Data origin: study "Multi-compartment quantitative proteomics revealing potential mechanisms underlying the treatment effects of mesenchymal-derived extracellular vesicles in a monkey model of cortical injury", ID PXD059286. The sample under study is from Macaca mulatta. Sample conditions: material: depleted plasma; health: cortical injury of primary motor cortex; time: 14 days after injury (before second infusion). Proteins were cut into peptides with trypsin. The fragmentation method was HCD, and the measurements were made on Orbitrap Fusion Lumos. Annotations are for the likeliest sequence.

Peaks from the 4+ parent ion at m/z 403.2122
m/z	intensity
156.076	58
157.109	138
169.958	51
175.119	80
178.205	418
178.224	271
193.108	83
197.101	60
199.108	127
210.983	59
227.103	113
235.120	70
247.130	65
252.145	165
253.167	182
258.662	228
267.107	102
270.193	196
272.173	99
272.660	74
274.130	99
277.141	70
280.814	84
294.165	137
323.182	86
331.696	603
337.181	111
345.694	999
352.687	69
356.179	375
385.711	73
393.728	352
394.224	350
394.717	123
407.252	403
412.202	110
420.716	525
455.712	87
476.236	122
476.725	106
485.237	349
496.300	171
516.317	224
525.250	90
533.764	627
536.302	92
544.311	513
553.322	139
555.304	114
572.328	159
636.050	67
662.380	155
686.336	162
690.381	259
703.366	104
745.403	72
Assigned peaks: y(1) = 175.12 | y(2) = 272.17 | y(5) = 572.33 | y(6) = 703.37 | y(7)^2+ = 420.72 | y(7)^3+ = 280.81 | y(8)^2+ = 485.24 | y(9)^2+ = 533.76 | y(9)^3+ = 356.18 | b(2) = 270.19 | b(3) = 407.25 | b(4) = 544.31 | b(4)^2+ = 272.66 | b(6)^2+ = 385.71 | y(1)-18 = 157.11 | y(5)-17 = 555.30 | y(6)-17 = 686.34 | y(7)-17^2+ = 412.20 | y(8)-18^2+ = 476.24 | y(8)-17^2+ = 476.73 | y(9)-17^2+ = 525.25 | b(2)-17 = 253.17 | a(4) = 516.32 | internal PE-28 = 199.11 | internal PE = 227.10 | internal HP = 235.12 | internal EH = 267.11 | internal RH = 294.17
Possible identities: {"IRHHPEHMSGRPR": "very strong"}
Molecular formula: C67H108N28O17S | Monoisotopic mass: 1608.8168 Da | Error: +1.8 ppm | Share of listed intensity explained: 50% | Backbone bonds with an ion: 9 of 12 | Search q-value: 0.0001 | Source protein: Fibronectin (FN1, G7N8U7) | Organism: Macaca mulatta